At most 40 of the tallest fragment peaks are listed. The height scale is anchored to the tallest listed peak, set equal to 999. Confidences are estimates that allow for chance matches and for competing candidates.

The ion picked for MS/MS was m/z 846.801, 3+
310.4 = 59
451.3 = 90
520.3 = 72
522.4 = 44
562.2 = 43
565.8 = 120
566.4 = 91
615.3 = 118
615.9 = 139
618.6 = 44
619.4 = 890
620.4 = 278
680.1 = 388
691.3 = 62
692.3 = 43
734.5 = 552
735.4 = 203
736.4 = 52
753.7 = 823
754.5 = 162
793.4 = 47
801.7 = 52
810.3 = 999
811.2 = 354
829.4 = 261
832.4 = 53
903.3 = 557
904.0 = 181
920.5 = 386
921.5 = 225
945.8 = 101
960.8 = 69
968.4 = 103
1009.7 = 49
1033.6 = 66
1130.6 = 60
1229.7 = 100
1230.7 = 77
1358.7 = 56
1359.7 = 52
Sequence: [TMTpro]-TNPSQLNAVEFLWDPAK[TMTpro] (0.99)
Elemental formula: C104[13C]14H182N24[15N]4O33; Theoretical neutral mass: 2537.3775 Da; Intensity explained: 78%; Bond coverage: 11 of 16; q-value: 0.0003; Measured neutral mass: 2537.381 Da
Ion assignments:
451.3,y1
522.4,y2
619.4,y3
310.4,y3²⁺
734.5,y4
920.5,y5
1033.6,y6
520.3,b2
832.4,b5
1130.6,b8
565.8,b8²⁺
1229.7,b9
615.3,b9²⁺
1358.7,b10
680.1,b10²⁺
753.7,b11²⁺
810.3,b12²⁺
903.3,b13²⁺
960.8,b14²⁺
620.4,y3 13C
735.4,y4 13C
921.5,y5 13C
1230.7,b9 13C
1359.7,b10 13C

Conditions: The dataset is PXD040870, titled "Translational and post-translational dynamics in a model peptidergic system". The sample was taken from Rattus norvegicus. Conditions of this sample: strain: Sprague Dawley; material: supraoptic nucleus (neuronal cell bodies); group: treatments mixed within TMT plex: control and 48 h water deprivation; fraction: 13. Proteins were subjected to digestion with trypsin. Peptides were fragmented with CID and the spectra were recorded on Orbitrap Fusion Lumos. MS2 resolution: low (0.5 m/z tolerance).